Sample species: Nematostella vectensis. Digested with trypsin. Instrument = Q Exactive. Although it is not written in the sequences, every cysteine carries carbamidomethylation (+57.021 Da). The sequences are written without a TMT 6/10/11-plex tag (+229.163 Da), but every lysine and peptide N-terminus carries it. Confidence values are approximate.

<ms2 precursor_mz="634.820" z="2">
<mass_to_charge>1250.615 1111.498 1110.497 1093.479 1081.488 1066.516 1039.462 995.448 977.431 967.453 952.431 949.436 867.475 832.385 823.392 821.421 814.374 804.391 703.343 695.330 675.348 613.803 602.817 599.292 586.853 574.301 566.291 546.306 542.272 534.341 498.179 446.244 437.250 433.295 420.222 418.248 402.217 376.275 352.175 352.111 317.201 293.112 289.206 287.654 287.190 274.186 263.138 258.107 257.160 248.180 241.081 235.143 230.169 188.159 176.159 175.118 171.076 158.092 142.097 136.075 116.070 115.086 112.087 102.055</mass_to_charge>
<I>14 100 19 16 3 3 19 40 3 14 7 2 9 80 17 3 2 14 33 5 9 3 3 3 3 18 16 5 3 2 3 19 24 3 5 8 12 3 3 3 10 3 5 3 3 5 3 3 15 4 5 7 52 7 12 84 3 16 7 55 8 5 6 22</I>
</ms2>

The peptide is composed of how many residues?
A total of 8 residues.

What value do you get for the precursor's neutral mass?
Multiplying (m/z − 1.00728) by 2 gives a neutral mass of 1267.625 Da.

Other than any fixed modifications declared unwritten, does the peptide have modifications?
No, none to report.

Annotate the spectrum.
y1 +R 175.118
y2 +V 274.186
y3 +Y 437.250
y4 +E 566.291
y5 +E 695.330
y6 +Q 823.392
y7 +E 952.431
b1 +S 317.201
b2 +E 446.244
b3 +Q 574.301
b4 +E 703.343
b5 +E 832.385
b6 +Y 995.448
y1-17 158.092
y2-17 257.160
y3-17 420.222
b5-18 814.374
b6-18 977.431
a1 289.206
a2 418.248
a3 546.306
a4 675.348
a5 804.391
a6 967.453
int. YV-28 235.143
int. EQ 258.107
int. YV 263.138
int. EY 293.112
imm E 102.055
imm R-17 112.087
imm Y 136.075
tag ion 230.169

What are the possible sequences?
SEQEEYVR
Confidence: near certain